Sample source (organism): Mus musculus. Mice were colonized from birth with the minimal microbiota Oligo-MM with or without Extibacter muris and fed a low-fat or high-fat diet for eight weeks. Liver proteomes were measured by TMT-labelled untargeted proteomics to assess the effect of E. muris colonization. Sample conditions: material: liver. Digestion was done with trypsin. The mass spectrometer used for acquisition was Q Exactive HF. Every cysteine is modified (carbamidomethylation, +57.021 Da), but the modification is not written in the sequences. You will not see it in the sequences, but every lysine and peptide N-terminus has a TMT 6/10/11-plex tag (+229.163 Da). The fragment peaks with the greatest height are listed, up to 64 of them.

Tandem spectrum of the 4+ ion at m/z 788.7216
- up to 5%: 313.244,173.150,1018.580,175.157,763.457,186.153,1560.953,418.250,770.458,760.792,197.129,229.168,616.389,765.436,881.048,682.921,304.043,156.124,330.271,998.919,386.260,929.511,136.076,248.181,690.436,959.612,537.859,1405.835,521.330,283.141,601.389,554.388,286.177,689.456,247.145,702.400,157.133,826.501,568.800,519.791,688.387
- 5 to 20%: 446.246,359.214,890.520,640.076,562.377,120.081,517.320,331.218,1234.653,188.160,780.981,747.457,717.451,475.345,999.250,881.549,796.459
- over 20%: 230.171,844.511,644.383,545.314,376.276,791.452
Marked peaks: {"376.276": "y1+", "475.345": "y2+", "562.377": "y3+", "690.436": "y4+", "747.457": "y5+", "844.511": "y6+", "601.389": "y7++", "682.921": "y8++", "1560.953": "y10+", "780.981": "y10++", "959.612": "y11++", "640.076": "y11+++", "359.214": "b1+", "446.246": "b2+", "545.314": "b3+", "644.383": "b4+", "791.452": "b5+", "890.520": "b6+", "1018.580": "b7+", "1234.653": "b9+", "796.459": "b10++", "826.501": "y6-H2O+", "331.218": "a1+", "418.250": "a2+", "517.320": "a3+", "616.389": "a4+", "763.457": "a5+", "197.129": "internal PV", "247.145": "internal VF", "283.141": "internal PGQ", "286.177": "internal SVV", "521.330": "internal YK", "554.388": "internal KPV", "702.400": "internal QTDK", "717.451": "internal KPVY", "120.081": "imm F", "136.076": "imm Y", "230.171": "whole tag"}
Putative peptide: ESVVFVQTDKPVYKPGQSVK
How sure: 99%
PTMs: only the fixed ones
Molecular formula: C134[13C]16H243N29[15N]4O39
Mass error: +3.4 ppm
Cleavages seen: 17 of 19
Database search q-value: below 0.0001
Measured neutral mass: 3150.857 Da